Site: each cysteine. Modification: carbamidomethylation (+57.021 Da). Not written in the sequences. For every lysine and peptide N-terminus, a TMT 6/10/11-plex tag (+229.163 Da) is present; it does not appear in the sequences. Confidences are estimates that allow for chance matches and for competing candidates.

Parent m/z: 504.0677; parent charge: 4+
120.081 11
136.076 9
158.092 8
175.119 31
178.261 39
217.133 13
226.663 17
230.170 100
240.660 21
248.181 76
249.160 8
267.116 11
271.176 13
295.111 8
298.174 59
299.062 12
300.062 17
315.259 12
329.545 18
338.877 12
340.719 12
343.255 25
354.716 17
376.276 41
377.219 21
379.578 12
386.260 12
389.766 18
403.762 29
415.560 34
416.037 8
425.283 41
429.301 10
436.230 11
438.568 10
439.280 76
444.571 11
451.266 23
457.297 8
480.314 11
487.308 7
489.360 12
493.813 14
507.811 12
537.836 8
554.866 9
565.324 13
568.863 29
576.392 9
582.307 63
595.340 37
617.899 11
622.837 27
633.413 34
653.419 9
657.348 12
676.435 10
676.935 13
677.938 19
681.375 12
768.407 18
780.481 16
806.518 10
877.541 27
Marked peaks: 120.081: imm F, 230.170: whole tag, 240.660: b2++, 298.174: b3++, 315.259: a1, 343.255: b1, 354.716: b4++, 376.276: y1, 379.578: b6+++, 480.314: b2, 489.360: y2, 568.863: b6++, 576.392: y3, 595.340: b3, 617.899: y7++, 633.413: y4, 653.419: y8++, 780.481: y5, 877.541: y6
Suggested sequence: IHDLAKPFGSLK, confident, 99%
Formula: C86[13C]12H160N19[15N]3O22
Precursor mass error: +1.3 ppm
Explained intensity: 36%
Stretches of unproven order: none

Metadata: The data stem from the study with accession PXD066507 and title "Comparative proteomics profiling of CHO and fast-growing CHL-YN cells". Source organism: Cricetulus griseus. Conditions of this sample: tmt channels: CHO-K1-IgG cells, CHL-YN-IgG cells, lung tissue (triplicates); fraction: 23. Digested with trypsin. Fragment spectra were generated by HCD and measured on Orbitrap Fusion Lumos.